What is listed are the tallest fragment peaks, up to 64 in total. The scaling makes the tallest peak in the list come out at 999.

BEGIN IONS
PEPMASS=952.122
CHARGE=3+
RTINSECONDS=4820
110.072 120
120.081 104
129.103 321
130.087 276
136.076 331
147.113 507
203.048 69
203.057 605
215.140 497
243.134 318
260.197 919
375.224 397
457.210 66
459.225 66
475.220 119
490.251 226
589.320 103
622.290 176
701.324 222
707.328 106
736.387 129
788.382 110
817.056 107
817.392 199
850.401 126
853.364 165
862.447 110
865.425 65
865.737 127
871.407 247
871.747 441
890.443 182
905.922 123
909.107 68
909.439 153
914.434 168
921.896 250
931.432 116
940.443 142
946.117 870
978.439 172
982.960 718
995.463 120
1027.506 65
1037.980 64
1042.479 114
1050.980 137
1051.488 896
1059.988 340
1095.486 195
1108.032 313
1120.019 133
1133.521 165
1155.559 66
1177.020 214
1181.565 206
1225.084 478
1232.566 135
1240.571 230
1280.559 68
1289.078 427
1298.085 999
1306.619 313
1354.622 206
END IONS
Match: ELYSFLHHQNRYGSEQEFVDDLK
Confidence in the match: 0.99
Formula: C128H184N34O41
Calculated mass: 2853.3358 Da
Intensity explained: 82%
Neutral mass: 2853.344 Da
Order not fixed by the main ion series: N10-E15
Explained peaks: 110.072 (imm. H); 120.081 (imm. F); 129.103 (y1-H2O); 130.087 (y1-NH3); 136.076 (imm. Y); 147.113 (y1); 215.140 (a2); 243.134 (b2); 260.197 (y2); 375.224 (y3); 475.220 (b4-H2O); 490.251 (y4); 589.320 (y5); 622.290 (b5-H2O); 736.387 (y6); 817.056 (y20³⁺); 817.392 (y20³⁺ isotope); 850.401 (y14²⁺); 862.447 (a7); 865.425 (y7); 871.407 (y21³⁺); 871.747 (y21³⁺ isotope); 890.443 (b7); 905.922 (y15-NH3²⁺); 909.107 (y22³⁺); 909.439 (y22³⁺ isotope); 914.434 (y15²⁺); 931.432 (b15²⁺); 946.117 (parent-H2O³⁺); 982.960 (y16²⁺); 995.463 (b16²⁺); 1027.506 (b8); 1042.479 (y17-H2O²⁺); 1050.980 (b17-H2O²⁺); 1051.488 (y17²⁺); 1059.988 (b17²⁺); 1108.032 (y18²⁺); 1133.521 (b18²⁺); 1155.559 (b9); 1181.565 (y19²⁺); 1225.084 (y20²⁺); 1240.571 (b20²⁺); 1289.078 (b21-H2O²⁺); 1298.085 (b21²⁺); 1306.619 (y21²⁺); 1354.622 (b22²⁺)

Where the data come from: Sampled organism(s): Homo sapiens. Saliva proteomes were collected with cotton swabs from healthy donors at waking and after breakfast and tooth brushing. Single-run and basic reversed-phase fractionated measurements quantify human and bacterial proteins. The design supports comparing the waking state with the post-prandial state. Recorded for this sample: material: saliva; clinical group: healthy. Enzyme: trypsin. Fragmentation = HCD.